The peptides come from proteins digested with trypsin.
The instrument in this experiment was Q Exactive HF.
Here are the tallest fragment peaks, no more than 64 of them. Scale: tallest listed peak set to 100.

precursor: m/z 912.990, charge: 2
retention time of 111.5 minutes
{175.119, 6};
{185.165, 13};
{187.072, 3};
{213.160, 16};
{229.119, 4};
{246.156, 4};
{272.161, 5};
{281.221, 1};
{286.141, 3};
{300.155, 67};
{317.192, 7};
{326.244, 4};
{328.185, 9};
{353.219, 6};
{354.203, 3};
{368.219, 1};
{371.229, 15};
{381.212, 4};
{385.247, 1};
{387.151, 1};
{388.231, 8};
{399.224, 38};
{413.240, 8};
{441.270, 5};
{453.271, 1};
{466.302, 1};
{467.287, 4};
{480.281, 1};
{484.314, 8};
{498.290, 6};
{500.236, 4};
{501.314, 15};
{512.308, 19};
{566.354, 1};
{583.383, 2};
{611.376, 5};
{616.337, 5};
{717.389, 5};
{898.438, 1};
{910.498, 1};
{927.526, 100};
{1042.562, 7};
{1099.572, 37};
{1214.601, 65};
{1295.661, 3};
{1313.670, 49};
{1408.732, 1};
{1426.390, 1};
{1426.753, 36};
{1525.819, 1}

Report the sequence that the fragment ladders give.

The precursor at m/z 912.990, charge 2+, has a neutral mass of 1823.965 Da.

Starting from water plus a proton (19.018), the y series reads from the C-terminus:
y1 175.119: +156.101 = R
y2 246.156: +71.037 = A
y3 317.192: +71.036 = A
y4 388.231: +71.039 = A
y5 501.314: +113.083 = L/I
y6 616.337: +115.023 = D
y7 717.389: +101.052 = T
y9 927.526: +210.137 = possibly L/I + P (order not shown)
y10 1042.562: +115.036 = D
y11 1099.572: +57.010 = G
y12 1214.601: +115.029 = D
y13 1313.670: +99.069 = V
y14 1426.753: +113.083 = L/I
y15 1525.819: +99.066 = V
Delta mass, final y ion to intact peptide (MH+): 299.15 = possibly L/I + W (order not shown)

In the b series, reading runs from the N-terminus and begins at a proton (1.007):
b? 187.072: +186.065 = possibly W, or A + D, or E + G (order not shown)
b? 300.155: +113.083 = L/I
b? 399.224: +99.069 = V
b? 512.308: +113.084 = L/I
b? 611.376: +99.068 = V

From these steps alone: <gap 186.065>LVLVDGD<gap 210.137>TDLAAAR. Read L as L or I.

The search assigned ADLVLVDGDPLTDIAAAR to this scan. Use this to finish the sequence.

Gap 186.065 -> AD (186.064)
Gap 210.137 -> PL (210.137)
Its calculated mass is 1823.963 Da, and the precursor gives 1823.965.

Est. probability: 99%
Annotation: 927.526: y9, 300.155: b3, 1214.601: y12, 1313.670: y13, 399.224: b4, 1099.572: y11, 1426.753: y14, 512.308: b5, 213.160: int(LV), 371.229: a4, 501.314: y5, 185.165: int(LV-CO), 328.185: int(DLV), 484.314: a5, 388.231: y4, 1042.562: y10, 317.192: y3, 175.119: y1, 611.376: b6, 272.161: a3, 441.270: int(DLVL), 616.337: y6, 717.389: y7, 246.156: y2, 326.244: int(LVL), 381.212: b4-H2O, 229.119: int(DL), 1295.661: y13-H2O, 187.072: b2, 583.383: a6, 1525.819: y15, 1408.732: y14-H2O, 387.151: int(VDGD), 910.498: y9-NH3